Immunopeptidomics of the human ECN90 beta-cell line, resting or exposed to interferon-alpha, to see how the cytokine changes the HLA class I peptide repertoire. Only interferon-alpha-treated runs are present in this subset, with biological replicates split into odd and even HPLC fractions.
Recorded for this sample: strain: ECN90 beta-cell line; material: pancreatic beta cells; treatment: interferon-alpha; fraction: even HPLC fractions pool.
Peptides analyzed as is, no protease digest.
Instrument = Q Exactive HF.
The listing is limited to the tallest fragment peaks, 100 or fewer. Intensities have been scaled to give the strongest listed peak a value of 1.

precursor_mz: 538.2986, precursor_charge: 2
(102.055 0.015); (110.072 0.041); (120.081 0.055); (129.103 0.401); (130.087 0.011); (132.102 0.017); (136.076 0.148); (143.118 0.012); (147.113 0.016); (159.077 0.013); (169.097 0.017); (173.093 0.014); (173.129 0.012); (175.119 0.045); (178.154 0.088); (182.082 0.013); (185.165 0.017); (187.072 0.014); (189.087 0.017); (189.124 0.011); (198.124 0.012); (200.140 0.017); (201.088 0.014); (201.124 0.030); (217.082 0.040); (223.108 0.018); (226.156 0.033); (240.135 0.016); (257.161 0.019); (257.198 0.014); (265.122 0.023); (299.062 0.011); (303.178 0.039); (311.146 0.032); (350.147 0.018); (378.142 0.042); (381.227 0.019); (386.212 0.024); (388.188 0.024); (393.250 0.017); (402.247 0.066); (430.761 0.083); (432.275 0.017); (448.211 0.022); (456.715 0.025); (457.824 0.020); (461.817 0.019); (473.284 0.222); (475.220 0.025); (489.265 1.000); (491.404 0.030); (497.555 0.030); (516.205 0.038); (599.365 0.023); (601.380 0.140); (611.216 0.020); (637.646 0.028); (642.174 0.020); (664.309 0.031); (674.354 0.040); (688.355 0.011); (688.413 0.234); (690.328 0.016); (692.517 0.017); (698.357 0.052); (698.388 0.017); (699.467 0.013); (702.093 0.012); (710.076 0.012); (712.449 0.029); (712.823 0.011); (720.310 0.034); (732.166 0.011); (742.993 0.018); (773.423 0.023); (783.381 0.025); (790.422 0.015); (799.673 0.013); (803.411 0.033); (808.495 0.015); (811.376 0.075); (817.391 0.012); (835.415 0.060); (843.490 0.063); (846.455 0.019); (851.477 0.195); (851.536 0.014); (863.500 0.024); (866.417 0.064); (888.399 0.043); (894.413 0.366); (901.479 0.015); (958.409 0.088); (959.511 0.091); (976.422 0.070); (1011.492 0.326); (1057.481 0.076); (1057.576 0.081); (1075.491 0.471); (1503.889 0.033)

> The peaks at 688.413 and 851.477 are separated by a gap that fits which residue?
A residue mass of 163.063, that of tyrosine (Y), matches the observed gap of 163.064.

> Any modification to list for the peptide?
Yes, the following: cyclisation to pyroglutamate on the N-terminus.

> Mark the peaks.
y(1) +R (175.119) | y(2) +Q (303.178) | y(3) +V (402.247) | y(4) +A (473.284) | y(5) +K (601.380) | y(6) +S (688.413) | y(7) +Y (851.477) | b(3) +[-17.0265]-QLY (388.188) | b(4) +S (475.220) | b(6) +KA (674.354) | b(7) +V (773.423) | b(8) +Q (901.479) | imm(Y) (136.076)

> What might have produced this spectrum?
[-17.0265]-QLYSKAVQR
Confidence in the match: 0.99

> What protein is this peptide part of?
WD and tetratricopeptide repeats protein 1 (WDTC1, Q8N5D0), residues 383 to 391.

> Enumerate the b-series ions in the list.
b3, b4, b6, b7 and b8.